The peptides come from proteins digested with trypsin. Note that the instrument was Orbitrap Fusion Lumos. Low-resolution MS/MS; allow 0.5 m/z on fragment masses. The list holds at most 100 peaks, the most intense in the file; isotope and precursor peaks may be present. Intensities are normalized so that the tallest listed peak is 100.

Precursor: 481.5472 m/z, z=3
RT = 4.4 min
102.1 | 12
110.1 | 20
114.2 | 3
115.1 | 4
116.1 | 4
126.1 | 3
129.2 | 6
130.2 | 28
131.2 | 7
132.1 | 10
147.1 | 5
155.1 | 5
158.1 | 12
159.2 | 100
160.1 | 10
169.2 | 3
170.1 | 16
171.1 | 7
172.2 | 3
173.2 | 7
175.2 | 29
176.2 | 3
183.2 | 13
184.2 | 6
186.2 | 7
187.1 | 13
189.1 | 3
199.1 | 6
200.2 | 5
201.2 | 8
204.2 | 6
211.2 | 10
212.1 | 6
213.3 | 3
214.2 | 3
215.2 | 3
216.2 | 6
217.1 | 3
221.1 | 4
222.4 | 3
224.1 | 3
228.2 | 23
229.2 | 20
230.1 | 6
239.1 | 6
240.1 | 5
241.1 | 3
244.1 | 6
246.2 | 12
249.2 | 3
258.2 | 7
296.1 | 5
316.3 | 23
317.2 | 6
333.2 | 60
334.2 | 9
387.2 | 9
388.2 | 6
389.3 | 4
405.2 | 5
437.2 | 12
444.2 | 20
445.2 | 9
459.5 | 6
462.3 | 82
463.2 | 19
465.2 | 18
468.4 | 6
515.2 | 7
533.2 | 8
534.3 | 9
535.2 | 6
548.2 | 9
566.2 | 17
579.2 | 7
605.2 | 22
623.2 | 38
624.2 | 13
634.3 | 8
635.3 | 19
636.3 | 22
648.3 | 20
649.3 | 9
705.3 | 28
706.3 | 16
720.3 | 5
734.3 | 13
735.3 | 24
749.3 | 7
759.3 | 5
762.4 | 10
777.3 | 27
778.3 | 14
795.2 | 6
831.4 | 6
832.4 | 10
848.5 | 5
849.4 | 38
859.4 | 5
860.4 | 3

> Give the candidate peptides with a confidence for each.
TQSTDDEYALDGK
Certainty: good, 95%

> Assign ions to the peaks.
y1 147.1
y2 204.2
y6++ 333.2
b3++ 159.2
b5 533.2
b6 648.3
b7 777.3
y1-NH3 130.2
y2-NH3 187.1
b6 iso1 649.3
b7 iso1 778.3

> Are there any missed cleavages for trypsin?
Count: 0.

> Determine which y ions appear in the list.
y1, y2 and y6.

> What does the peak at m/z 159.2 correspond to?
m/z 159.2 corresponds to b3++, i.e. the first 3 residues (TQS), charge 2+.

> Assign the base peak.
m/z 159.2 corresponds to b3++, i.e. the first 3 residues (TQS), charge 2+.